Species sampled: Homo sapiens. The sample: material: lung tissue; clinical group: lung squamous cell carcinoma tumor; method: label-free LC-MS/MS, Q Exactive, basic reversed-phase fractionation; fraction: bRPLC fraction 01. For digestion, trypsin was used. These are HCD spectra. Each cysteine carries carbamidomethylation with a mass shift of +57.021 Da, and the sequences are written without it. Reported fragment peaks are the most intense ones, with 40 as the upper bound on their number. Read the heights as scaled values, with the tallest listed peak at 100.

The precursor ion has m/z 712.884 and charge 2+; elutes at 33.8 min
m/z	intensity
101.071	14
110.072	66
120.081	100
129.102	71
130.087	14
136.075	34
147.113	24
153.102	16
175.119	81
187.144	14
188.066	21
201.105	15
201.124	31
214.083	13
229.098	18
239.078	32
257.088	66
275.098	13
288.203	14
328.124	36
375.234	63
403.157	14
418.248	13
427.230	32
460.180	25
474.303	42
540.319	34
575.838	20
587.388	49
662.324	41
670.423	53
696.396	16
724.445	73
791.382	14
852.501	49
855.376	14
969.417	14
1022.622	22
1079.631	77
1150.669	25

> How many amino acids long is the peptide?
Residues: 14.

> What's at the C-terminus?
R (arginine).

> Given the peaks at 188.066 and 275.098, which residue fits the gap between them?
The step is 87.032; serine (S) has residue mass 87.032 and matches it.

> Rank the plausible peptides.
  [Carbamyl]-GSSAGGLQHLVSIR (prob. 0.99)

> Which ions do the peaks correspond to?
175.119 -> y1+ | 1079.631 -> y10+ | 724.445 -> y6+ | 110.072 -> immonium H | 257.088 -> b3-H2O+ | 375.234 -> y3+ | 587.388 -> y5+ | 852.501 -> y7+ | 474.303 -> y4+ | 328.124 -> b4-H2O+ | 540.319 -> y10++ | 201.124 -> int SI | 1150.669 -> y11+ | 460.180 -> b6+ | 188.066 -> b2+ | 575.838 -> y11++ | 101.071 -> immonium Q | 403.157 -> b5+ | 288.203 -> y2+ | 275.098 -> b3+

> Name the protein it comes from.
Receptor-type tyrosine-protein phosphatase F (PTPRF, P10586), residues 1081 to 1094.

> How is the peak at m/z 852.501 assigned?
m/z 852.501 is assigned as y7+, that is, the last 7 residues (QHLVSIR), charge 1+.

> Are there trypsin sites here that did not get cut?
No missed sites.

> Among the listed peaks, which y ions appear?
y1, y2, y3, y4, y5, y6, y7, y10 and y11.